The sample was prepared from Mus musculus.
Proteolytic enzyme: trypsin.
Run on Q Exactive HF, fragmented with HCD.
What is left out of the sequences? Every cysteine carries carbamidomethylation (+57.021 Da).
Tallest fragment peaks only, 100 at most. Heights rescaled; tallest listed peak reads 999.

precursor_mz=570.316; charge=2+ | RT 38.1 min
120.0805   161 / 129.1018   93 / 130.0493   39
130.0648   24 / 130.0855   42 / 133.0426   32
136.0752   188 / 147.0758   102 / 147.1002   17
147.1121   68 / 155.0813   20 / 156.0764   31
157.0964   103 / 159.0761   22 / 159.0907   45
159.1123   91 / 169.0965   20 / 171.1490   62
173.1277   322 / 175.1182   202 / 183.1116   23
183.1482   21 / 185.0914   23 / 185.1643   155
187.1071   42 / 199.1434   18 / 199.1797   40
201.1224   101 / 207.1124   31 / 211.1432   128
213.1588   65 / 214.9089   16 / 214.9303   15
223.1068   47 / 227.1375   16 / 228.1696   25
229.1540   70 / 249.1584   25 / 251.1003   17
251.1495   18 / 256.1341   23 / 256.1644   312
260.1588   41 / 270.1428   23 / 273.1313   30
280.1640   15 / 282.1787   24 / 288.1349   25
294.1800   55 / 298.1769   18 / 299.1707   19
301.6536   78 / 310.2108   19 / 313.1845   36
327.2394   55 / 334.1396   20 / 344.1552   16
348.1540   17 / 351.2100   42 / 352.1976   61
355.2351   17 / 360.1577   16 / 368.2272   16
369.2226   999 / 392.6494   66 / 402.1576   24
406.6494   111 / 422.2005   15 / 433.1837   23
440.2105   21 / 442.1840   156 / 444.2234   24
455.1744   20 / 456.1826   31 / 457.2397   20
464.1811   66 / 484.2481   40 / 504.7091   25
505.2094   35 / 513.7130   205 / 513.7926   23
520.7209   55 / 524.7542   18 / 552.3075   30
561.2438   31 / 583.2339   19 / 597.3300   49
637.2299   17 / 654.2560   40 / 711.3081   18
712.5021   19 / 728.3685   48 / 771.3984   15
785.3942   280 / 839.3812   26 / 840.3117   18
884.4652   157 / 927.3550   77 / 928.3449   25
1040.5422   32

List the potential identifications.
VGVVGMLDPPR
Confidence: 99%

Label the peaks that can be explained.
y3 at 369.2226, b3 at 256.1644, y7 at 785.3942, y1 at 175.1182, y8 at 884.4652, b2 at 157.0964, a2 at 129.1018, y3-NH3 at 352.1976, a4 at 327.2394, y5 at 597.3300, y6 at 728.3685, y3-H2O at 351.2100, y4 at 484.2481, internal-GVVG at 313.1845, y10 at 1040.5422, a3 at 228.1696, internal-VGM at 288.1349, y5++ at 299.1707, b4 at 355.2351, internal-MLD at 360.1577, b8 at 771.3984

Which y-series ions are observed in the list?
y1, y3, y4, y5, y6, y7, y8 and y10.

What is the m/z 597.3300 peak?
The ion at m/z 597.3300 is y5, corresponding to the last 5 residues (LDPPR), charge 1+.